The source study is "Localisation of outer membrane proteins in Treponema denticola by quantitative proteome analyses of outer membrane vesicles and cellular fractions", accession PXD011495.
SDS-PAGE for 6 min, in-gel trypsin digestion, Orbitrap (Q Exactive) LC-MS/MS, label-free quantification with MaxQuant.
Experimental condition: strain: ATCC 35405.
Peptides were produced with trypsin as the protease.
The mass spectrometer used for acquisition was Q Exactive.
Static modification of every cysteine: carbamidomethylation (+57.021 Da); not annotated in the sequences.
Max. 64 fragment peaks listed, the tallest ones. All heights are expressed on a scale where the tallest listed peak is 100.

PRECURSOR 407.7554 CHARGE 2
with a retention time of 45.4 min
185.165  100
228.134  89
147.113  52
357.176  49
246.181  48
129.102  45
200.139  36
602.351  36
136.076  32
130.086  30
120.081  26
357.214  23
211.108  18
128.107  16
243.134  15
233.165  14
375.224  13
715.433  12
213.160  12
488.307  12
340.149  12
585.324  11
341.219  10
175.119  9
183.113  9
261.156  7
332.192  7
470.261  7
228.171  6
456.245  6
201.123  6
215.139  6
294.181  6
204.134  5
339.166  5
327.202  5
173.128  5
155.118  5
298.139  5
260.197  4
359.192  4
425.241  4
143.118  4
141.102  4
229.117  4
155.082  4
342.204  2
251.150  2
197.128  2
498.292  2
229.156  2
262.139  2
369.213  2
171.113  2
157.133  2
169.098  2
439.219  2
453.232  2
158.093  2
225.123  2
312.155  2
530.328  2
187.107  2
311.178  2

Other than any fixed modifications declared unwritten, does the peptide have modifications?
None to report.

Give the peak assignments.
y1-H2O: 129.102
y1-NH3: 130.086
y1: 147.113
a2: 185.165
internal-IN-CO: 200.139
internal-EV-CO: 201.123
internal-EV-H2O: 211.108
b2: 213.160
internal-LE-CO: 215.139
internal-LE-H2O: 225.123
internal-IN: 228.134
y2-H2O: 228.171
internal-EV: 229.117
y2-NH3: 229.156
internal-LE: 243.134
y2: 246.181
b3: 327.202
internal-NLE-H2O: 339.166
internal-INL: 341.219
internal-LEV: 342.204
internal-NLE: 357.176
y3-H2O: 357.214
y3: 375.224
internal-NLEV: 456.245
internal-INLE: 470.261
y4: 488.307
y5-NH3: 585.324
y5: 602.351
y6: 715.433

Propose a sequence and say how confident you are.
VINLEVK (confidence 0.99)

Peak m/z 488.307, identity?
The peak at m/z 488.307 comes from y4, that is, the last 4 residues (LEVK), charge 1+.